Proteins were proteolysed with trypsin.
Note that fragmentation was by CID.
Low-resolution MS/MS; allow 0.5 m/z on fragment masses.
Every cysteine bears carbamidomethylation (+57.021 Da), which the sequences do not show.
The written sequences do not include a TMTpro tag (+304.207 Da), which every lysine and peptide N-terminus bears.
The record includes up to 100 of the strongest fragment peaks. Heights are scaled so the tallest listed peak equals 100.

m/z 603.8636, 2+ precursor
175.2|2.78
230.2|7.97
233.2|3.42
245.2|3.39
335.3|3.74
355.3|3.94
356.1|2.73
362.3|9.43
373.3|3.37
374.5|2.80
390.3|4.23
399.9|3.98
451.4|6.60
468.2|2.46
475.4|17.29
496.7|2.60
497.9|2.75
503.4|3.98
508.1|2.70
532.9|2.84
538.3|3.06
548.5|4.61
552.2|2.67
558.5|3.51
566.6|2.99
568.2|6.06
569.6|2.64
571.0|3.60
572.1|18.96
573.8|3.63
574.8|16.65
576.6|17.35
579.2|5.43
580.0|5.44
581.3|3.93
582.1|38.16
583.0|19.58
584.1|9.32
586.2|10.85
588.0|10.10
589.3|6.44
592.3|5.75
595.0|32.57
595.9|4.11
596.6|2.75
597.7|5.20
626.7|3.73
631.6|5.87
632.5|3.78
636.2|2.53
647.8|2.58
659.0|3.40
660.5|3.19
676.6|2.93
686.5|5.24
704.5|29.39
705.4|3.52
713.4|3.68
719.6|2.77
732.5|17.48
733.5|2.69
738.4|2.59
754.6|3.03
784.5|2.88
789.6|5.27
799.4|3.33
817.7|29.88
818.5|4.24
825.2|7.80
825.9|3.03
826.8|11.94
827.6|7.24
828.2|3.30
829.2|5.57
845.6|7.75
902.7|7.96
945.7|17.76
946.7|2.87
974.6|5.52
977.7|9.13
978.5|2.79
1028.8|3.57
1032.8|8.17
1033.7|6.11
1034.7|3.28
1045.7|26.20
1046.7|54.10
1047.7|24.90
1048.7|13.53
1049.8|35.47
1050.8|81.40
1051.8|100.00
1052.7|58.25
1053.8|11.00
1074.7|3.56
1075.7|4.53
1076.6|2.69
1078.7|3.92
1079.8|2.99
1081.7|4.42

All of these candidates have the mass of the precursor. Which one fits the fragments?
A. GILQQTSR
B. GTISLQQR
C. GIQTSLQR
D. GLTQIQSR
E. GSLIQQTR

D, which is GLTQIQSR. b and y ions matched to peaks: 8 for A, 6 for B, 8 for C, 13 for D and 4 for E.

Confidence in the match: 99%
Fragment annotation: y1 (175.2) | y2-NH3 (245.2) | b1 (362.3) | y3-NH3 (373.3) | y3 (390.3) | b2 (475.4) | y4 (503.4) | a3 (548.5) | b3-H2O (558.5) | b3 (576.6) | p-H2O(2+) (595.0) | a4 (676.6) | b4-H2O (686.5) | b4 (704.5) | b4 13C (705.4) | y6 (732.5) | y6 13C (733.5) | b5 (817.7) | b5 13C (818.5) | y7 (845.6) | b6 (945.7) | b6 13C (946.7) | b7 (1032.8) | b7 13C (1033.7)